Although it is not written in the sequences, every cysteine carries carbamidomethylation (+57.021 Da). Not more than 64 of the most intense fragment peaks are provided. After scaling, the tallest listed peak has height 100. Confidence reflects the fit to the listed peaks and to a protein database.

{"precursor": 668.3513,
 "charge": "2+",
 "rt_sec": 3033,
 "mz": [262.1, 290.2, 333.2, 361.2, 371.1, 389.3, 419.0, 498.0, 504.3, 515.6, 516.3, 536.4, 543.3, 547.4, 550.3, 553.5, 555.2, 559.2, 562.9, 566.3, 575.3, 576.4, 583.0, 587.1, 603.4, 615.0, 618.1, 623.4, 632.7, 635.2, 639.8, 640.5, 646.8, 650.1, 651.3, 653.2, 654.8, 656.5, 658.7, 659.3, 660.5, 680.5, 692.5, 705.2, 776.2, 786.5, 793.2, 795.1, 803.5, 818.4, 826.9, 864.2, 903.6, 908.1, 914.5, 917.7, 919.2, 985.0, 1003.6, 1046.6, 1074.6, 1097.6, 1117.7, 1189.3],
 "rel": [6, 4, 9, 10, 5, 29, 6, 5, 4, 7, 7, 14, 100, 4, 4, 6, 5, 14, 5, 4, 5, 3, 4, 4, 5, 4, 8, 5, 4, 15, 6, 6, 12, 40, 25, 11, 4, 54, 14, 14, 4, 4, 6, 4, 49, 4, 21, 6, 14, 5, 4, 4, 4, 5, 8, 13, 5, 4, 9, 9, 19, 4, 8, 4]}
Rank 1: AFAENFLPLADK
Confidence: 0.99
Close rivals: nothing close
Formula: C63H94N14O18
Theoretical neutral mass: 1334.6871 Da
Backbone bonds with an ion: 8 of 11
Order taken from the database: A1-F2, P8-L9, D11-K12
Fragment ions: 543.3 [y5]; 656.5 [y6]; 1074.6 [b10]; 803.5 [y7]; 559.2 [y10 2+]; 659.3 [precursor-H2O 2+]; 917.7 [y8]; 1046.6 [y9]; 1003.6 [b9]; 333.2 [y3]; 1117.7 [y10]; 516.3 [b5-NH3]; 262.1 [y2]; 290.2 [b3]; 786.5 [y7-NH3]

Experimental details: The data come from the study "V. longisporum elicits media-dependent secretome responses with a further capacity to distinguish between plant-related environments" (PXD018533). The biological source of the sample is Verticillium longisporum. The sample was digested using trypsin. Instrument used: LTQ Orbitrap Velos. Fragmentation used: CID. Fragment m/z values are accurate only to about 0.5.